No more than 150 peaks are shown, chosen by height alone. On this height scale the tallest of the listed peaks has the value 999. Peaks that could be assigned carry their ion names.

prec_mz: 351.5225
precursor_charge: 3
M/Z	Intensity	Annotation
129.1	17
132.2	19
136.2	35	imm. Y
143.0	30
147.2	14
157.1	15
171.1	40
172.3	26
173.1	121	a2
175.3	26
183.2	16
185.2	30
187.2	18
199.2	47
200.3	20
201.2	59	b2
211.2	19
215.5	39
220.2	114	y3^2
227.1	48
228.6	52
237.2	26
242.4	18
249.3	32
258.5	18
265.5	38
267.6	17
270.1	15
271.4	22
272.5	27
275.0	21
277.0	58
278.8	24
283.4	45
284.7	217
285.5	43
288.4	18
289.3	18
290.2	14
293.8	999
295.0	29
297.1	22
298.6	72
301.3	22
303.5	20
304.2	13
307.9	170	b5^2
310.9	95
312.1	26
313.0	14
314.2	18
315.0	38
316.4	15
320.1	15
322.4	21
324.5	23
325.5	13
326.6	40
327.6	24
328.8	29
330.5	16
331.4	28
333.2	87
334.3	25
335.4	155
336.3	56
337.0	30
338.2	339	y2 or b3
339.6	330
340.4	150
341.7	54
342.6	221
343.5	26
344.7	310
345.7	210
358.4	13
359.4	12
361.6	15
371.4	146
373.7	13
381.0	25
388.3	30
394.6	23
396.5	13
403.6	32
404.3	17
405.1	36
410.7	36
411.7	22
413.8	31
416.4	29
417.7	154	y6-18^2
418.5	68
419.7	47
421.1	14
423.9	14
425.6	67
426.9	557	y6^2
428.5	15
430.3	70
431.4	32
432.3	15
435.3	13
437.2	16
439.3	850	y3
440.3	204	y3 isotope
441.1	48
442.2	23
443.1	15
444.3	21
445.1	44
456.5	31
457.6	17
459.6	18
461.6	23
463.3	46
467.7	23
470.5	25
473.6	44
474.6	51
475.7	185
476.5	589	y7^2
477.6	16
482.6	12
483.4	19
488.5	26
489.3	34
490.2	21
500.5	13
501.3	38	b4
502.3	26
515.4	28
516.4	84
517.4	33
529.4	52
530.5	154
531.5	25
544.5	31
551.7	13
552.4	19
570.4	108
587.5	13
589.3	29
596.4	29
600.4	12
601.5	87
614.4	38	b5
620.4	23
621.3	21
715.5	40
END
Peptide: TVHYITYR (0.99)
PTMs: none
Chemical formula: C49H73N13O13
Backbone bonds with an ion: 4 of 7
Precursor neutral mass: 1051.546 Da

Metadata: The study's record names Bathymodiolus thermophilus and Bathymodiolus azoricus. Experimental condition: material: gill tissue. Enzyme: trypsin. Fragment m/z values are accurate only to about 0.5.